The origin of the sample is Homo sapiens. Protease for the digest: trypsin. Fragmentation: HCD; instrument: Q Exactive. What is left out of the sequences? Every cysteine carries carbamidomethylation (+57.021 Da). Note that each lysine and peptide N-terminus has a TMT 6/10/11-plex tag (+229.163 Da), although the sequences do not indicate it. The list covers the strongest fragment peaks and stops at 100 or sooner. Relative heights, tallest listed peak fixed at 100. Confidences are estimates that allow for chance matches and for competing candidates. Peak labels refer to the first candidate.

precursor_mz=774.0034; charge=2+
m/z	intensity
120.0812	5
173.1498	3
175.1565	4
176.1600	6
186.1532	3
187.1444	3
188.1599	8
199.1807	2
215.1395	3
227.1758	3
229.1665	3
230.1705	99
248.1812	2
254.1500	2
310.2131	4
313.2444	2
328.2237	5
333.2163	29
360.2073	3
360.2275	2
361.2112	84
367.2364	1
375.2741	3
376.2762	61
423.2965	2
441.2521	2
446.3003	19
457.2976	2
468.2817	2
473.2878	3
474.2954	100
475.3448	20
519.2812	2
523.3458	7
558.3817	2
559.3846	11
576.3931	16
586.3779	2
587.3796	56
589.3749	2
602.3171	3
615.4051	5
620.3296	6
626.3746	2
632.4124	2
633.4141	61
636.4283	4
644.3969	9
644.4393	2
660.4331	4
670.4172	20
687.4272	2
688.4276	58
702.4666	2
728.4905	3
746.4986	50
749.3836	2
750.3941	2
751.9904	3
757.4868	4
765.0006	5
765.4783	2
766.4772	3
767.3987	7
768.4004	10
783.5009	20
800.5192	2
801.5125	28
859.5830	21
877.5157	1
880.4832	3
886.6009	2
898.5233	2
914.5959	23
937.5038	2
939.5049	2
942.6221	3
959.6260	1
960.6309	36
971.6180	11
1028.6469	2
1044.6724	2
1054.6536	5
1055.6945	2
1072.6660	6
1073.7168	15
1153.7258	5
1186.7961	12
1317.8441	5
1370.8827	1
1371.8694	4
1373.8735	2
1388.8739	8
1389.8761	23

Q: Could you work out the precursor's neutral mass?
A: Multiplying (m/z − 1.00728) by 2 gives a neutral mass of 1545.992 Da.

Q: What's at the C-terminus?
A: K, that is, lysine.

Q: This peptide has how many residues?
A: 10 amino acid residues.

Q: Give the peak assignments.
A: [(376.2762, "y1 +K"), (475.3448, "y2 +V"), (576.3931, "y3 +T"), (633.4141, "y4 +G"), (746.4986, "y5 +L"), (859.5830, "y6 +I"), (960.6309, "y7 +T"), (1073.7168, "y8 +I"), (1186.7961, "y9 +L"), (361.2112, "b1 +M"), (474.2954, "b2 +L"), (587.3796, "b3 +I"), (688.4276, "b4 +T"), (801.5125, "b5 +I"), (914.5959, "b6 +L"), (971.6180, "b7 +G"), (1072.6660, "b8 +T"), (558.3817, "y3-H2O"), (615.4051, "y4-H2O"), (728.4905, "y5-H2O"), (942.6221, "y7-H2O"), (1055.6945, "y8-H2O"), (670.4172, "b4-H2O"), (783.5009, "b5-H2O"), (1054.6536, "b8-H2O"), (1153.7258, "b9-H2O"), (333.2163, "a1"), (446.3003, "a2"), (559.3846, "a3"), (660.4331, "a4"), (886.6009, "a6"), (1044.6724, "a8"), (765.0006, "prec-H2O^2"), (187.1444, "internal IT-CO"), (199.1807, "internal LI-CO"), (215.1395, "internal IT"), (227.1758, "internal LI"), (310.2131, "internal LIT-H2O"), (328.2237, "internal LIT"), (230.1705, "intact tag")]

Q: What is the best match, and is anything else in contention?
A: MLITILGTVK - 0.99

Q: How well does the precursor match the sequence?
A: Calculated m/z 774.0040 implies an error of -0.7 ppm.

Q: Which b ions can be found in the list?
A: b1, b2, b3, b4, b5, b6, b7 and b8.

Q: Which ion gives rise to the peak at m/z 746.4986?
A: The peak at m/z 746.4986 is assigned to y5, which represents the last 5 residues (LGTVK), charge 1+.